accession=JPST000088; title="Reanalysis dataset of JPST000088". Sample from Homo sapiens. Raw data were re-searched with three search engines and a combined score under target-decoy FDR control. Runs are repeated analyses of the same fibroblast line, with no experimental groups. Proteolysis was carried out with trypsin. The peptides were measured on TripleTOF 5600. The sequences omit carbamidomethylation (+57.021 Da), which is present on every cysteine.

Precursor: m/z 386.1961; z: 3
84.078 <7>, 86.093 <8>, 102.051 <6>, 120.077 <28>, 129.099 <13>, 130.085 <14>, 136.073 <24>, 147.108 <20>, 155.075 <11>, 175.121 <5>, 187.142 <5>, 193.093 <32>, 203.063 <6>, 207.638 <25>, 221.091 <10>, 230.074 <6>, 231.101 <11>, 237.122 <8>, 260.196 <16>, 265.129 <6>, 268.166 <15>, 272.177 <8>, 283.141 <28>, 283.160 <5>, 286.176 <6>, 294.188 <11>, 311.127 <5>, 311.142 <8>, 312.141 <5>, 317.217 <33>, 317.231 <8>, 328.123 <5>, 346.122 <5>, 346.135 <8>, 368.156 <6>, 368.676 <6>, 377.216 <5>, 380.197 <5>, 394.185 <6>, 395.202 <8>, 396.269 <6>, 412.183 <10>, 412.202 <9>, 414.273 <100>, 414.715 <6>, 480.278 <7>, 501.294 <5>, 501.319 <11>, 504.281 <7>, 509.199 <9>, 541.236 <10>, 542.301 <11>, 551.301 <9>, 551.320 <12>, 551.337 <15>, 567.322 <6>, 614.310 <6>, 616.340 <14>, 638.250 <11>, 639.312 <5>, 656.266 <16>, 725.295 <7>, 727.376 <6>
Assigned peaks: 260.196 (y2 +LK), 317.217 (y3 +G), 414.273 (y4 +P), 207.638 (y4^2), 501.294 (y5 +S), 616.340 (y6 +D), 311.142 (b2 +FY), 412.183 (b3 +T), 541.236 (b4 +E), 656.266 (b5 +D), 130.085 (y1-NH3), 727.376 (y7-H2O), 414.715 (y8-H2O^2), 638.250 (b5-H2O), 283.141 (a2), 268.166 (internal PGL), 136.073 (immonium Y)
Putative peptide: FYTEDSPGLK
Est. probability: 99%
Modifications: none | Chemical formula: C53H77N11O18 | Monoisotopic mass: 1155.5448 Da | Precursor mass error: +18.7 ppm | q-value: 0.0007 | Source protein: Protein transport protein Sec61 subunit beta (SEC61B, P60468) | Position in protein: 58-67 | Observed mass: 1155.566 Da | Residues the ladder does not order: F1-Y2, L9-K10